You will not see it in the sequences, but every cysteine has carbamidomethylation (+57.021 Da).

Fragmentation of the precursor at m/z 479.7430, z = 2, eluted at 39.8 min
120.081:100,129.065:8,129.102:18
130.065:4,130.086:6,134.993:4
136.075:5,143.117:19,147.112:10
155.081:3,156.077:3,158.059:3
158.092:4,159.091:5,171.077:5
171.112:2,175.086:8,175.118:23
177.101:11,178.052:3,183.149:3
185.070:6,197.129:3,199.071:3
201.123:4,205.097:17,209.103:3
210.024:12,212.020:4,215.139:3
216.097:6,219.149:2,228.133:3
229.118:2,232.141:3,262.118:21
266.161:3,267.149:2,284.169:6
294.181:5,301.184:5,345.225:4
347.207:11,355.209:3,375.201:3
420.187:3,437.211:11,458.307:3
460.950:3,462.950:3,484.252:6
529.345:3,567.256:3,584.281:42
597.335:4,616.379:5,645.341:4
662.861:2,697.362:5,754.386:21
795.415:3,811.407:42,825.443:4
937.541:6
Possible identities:
1. FGGIFFDR	almost certain, 99%
Modified residues: none | Molecular formula: C47H63N11O11 | Precursor mass error: +0.6 ppm | Bonds covered: 6 of 7 | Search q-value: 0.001 | Termini: one end was not made by the enzyme | Residues the ladder does not order: F6-D7
Marked peaks:
- y1, 175.118
- y3, 437.211
- y4, 584.281
- y5, 697.362
- y6, 754.386
- y7, 811.407
- b2, 205.097
- b3, 262.118
- b4, 375.201
- y1-NH3, 158.092
- y3-NH3, 420.187
- y4-NH3, 567.256
- a2, 177.101
- a4, 347.207
- GI-CO internal, 143.117
- GI internal, 171.112
- GGI internal, 228.133
- imm F, 120.081

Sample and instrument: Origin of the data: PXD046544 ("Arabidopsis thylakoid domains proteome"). Sample source (organism): Arabidopsis thaliana. Conditions of this sample: strain: Col-0; genotype: wild type; material: thylakoid stroma lamellae fraction. Enzymatic digestion was performed using trypsin. The instrument in this experiment was Q Exactive; ions were fragmented by HCD.